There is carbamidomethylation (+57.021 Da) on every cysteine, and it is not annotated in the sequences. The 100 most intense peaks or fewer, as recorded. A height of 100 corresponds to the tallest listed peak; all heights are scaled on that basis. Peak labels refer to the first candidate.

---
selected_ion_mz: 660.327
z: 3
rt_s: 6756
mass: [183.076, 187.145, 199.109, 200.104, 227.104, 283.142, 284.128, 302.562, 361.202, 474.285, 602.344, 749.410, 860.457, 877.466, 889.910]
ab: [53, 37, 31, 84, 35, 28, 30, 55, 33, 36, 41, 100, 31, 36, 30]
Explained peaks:
| m/z | ion |
|---|---|
| 183.076 | b2-NH3 |
| 199.109 | internal-PE-CO |
| 200.104 | b2 |
| 227.104 | internal-PE |
| 283.142 | b3-H2O |
| 284.128 | b3-NH3 |
| 361.202 | y2 |
| 474.285 | y3 |
| 602.344 | y4 |
| 749.410 | y5 |
| 860.457 | y6-NH3 |
| 877.466 | y6 |
What it could be:
* AQTLEEFGPEQFQLWR (confidence 90%)
Mods: none | Chemical formula: C91H131N23O27 | Monoisotopic mass: 1977.9585 Da | Share of listed intensity explained: 81% | Cleavages seen: 6 of 15 | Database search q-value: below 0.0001 | Neutral mass: 1977.959 Da

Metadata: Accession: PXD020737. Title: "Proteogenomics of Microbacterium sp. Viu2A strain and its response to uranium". Species: Microbacterium sp. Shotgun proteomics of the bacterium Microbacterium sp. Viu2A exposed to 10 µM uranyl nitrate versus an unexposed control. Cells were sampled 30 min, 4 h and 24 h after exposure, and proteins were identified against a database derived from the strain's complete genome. Conditions of this sample: strain: Viu2A. Peptides were generated by digestion with trypsin. The peptides were measured on Q Exactive HF.